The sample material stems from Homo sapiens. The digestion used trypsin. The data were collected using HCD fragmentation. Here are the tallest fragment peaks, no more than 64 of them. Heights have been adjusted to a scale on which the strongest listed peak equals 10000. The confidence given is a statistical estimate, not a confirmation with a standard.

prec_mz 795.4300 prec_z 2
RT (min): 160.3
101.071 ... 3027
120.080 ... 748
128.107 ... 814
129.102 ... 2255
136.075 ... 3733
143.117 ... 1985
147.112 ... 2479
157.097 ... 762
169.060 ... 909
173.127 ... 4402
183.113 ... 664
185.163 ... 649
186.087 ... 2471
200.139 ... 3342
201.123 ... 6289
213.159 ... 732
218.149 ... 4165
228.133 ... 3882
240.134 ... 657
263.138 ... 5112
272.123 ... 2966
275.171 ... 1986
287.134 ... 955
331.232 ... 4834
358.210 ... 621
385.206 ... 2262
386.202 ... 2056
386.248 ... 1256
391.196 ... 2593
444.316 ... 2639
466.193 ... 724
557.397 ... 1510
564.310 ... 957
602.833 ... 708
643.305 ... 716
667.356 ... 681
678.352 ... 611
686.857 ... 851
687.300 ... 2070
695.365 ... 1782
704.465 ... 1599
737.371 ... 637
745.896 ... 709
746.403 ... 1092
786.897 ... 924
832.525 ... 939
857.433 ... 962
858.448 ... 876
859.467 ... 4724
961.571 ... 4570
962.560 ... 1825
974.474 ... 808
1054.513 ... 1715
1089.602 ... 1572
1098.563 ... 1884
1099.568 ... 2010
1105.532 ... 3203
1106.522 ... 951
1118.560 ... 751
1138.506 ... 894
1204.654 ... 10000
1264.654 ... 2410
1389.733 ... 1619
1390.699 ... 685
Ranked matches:
  VTGQN(deam)QEQFLLLAK [0.60]
  VTGQNQ(deam)EQFLLLAK [0.35]
The fragments leave the site open.
Protein: COP9 signalosome complex subunit 7a (COPS7A, Q9UBW8); Observed mass: 1588.845 Da
Peaks accounted for (best match):
101.071	immonium Q
120.080	immonium F
129.102	y1-H2O+
147.112	y1+
173.127	a2+
183.113	b2-H2O+
186.087	int. GQ
200.139	y2-H2O+
201.123	b2+
218.149	y2+
240.134	b3-H2O+
287.134	int. TGQ
331.232	y3+
358.210	a4+
386.202	b4+
444.316	y4+
557.397	y5+
602.833	y10++
686.857	y12-NH3++
695.365	y12++
704.465	y6+
737.371	y13-NH3++
745.896	y13++
746.403	y13++ M+1
832.525	y7+
961.571	y8+
1204.654	y10+
1389.733	y12+